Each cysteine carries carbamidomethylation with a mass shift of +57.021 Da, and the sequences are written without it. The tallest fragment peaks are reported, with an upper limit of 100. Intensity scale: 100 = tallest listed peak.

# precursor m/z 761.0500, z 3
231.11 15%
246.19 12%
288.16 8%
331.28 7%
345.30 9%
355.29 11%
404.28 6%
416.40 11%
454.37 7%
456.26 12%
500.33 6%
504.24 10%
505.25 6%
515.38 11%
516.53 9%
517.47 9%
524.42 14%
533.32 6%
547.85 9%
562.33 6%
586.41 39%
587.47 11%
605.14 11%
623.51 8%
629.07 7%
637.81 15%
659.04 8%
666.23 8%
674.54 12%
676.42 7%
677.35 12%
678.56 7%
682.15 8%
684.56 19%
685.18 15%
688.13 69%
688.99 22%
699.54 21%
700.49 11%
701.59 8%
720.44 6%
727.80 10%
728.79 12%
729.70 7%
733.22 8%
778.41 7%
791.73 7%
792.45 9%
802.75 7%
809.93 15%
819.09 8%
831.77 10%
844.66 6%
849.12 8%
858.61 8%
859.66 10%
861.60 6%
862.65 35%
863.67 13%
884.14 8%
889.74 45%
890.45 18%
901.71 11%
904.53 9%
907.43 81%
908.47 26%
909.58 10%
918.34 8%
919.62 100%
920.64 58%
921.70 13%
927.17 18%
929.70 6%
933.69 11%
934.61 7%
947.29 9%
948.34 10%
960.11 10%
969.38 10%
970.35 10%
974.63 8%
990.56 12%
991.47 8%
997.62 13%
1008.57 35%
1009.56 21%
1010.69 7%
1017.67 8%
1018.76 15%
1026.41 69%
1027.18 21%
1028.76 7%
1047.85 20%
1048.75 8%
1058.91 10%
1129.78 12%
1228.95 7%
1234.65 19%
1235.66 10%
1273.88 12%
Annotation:
ion	m/z
b2	231.11
y2	246.19
b3	288.16
y3	345.30
y4	416.40
b8(2+)	454.37
b5	504.24
y5	515.38
y10(2+)	524.42
y6	586.41
y6 13C	587.47
y12(2+)	637.81
b12(2+)	682.15
y13(2+)	688.13
y7	699.54
y7 13C	700.49
b7	792.45
y15(2+)	809.93
y8-18	844.66
y8	862.65
y8 13C	863.67
b16(2+)	884.14
y16(2+)	889.74
b8-17	890.45
y9-18	901.71
b8	907.43
b8 13C	908.47
y9	919.62
y9 13C	920.64
b18(2+)	969.38
y18(2+)	997.62
b9	1008.57
b9 13C	1009.56
b19(2+)	1018.76
y19(2+)	1026.41
y10	1047.85
y10 13C	1048.75
b11	1234.65
b11 13C	1235.66
y12	1273.88
Proposed peptide: TEGESCKN[Deamidated]TPEKGYLAVAVVK
ID confidence: 95%
Calculated monoisotopic mass: 2280.1308 Da
Error: -1.1 ppm
Bond coverage: 16 of 20
Source protein: Serotransferrin (TF, Q29443)
Protein's organism: Bos taurus

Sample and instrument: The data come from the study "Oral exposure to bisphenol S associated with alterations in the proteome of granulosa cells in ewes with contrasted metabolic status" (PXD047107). Sample organism: Ovis aries. The sample: strain: Ile-de-France; material: granulosa cells from preovulatory follicles; fraction: gel band 1. Enzymatic digestion was performed using trypsin. For these measurements the instrument was LTQ Orbitrap Velos. The fragment scans are low resolution (about ±0.5 m/z).